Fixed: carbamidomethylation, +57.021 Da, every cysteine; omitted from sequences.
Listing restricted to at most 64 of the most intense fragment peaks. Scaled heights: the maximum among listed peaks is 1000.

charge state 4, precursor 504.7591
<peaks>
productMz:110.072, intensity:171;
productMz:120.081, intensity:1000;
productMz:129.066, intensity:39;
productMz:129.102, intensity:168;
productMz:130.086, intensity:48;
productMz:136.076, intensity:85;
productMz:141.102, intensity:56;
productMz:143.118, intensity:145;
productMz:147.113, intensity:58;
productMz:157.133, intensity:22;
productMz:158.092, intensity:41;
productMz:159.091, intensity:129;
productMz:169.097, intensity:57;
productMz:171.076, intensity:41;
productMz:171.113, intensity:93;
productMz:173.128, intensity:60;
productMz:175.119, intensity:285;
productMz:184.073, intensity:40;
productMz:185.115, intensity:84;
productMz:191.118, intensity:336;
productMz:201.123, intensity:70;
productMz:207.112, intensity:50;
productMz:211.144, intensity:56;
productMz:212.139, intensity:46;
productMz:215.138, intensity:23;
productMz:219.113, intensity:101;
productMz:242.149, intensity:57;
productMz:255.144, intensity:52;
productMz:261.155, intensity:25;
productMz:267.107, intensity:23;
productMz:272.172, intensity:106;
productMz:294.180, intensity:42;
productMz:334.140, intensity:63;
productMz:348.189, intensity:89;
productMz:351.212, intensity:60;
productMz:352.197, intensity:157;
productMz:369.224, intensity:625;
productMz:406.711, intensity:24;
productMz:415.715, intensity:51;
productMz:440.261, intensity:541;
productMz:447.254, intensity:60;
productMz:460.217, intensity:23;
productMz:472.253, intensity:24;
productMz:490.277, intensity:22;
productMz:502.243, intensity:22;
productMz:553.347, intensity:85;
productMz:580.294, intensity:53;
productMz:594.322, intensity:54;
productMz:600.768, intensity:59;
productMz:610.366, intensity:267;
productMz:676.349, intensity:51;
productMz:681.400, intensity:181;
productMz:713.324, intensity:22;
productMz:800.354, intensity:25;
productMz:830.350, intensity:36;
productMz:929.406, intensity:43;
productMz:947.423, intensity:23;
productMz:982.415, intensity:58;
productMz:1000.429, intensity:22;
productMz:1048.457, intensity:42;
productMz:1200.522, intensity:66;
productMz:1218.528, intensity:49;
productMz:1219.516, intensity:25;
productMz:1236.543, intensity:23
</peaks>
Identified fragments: 110.072 imm. H; 120.081 imm. F; 129.066 int AG; 141.102 int AP-CO; 143.118 int VA-CO; 158.092 y1-NH3+; 169.097 int AP; 171.113 int VA; 173.128 int TV-CO; 175.119 y1+; 185.115 y3++; 191.118 a2+; 201.123 int TV; 219.113 b2+; 242.149 int AGL; 255.144 y2-NH3+; 267.107 int EH; 272.172 y2+; 334.140 b3+; 351.212 y3-H2O+; 352.197 y3-NH3+; 369.224 y3+; 440.261 y4+; 553.347 y5+; 610.366 y6+; 681.400 y7+; 713.324 b6+; 800.354 b7+; 929.406 b8-H2O+; 947.423 b8+; 1048.457 b9+; 1218.528 b11-H2O+; 1236.543 b11+
Leading candidate: AFDLEHSFTSTVAGLAPPR (very high, 99%)
Chemical formula: C91H138N24O28 | Calculated mass: 2015.0112 Da | Explained intensity: 76% | From protein: MICOS complex subunit (NCU02064, Q7SEZ9) | Organism: Neurospora crassa | Measured neutral mass: 2015.007 Da | Residues the ladder does not order: A1-F2, L4-H6, S10-T11

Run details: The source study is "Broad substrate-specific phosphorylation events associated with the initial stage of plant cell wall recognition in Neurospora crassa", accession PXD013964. The biological source of the sample is Neurospora crassa. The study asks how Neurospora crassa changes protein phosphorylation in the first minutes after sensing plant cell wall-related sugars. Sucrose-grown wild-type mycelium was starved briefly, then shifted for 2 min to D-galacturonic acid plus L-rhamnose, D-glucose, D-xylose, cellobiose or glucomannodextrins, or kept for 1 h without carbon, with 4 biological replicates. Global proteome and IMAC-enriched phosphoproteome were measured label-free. Sample details: strain: FGSC 2489; genotype: wild type; medium: Vogel's salts, pre-grown on 2% sucrose; treatment: glucomannodextrins; dose: 2 mM; time: 2 minute. The proteins were cleaved with trypsin. The instrument used was Q Exactive.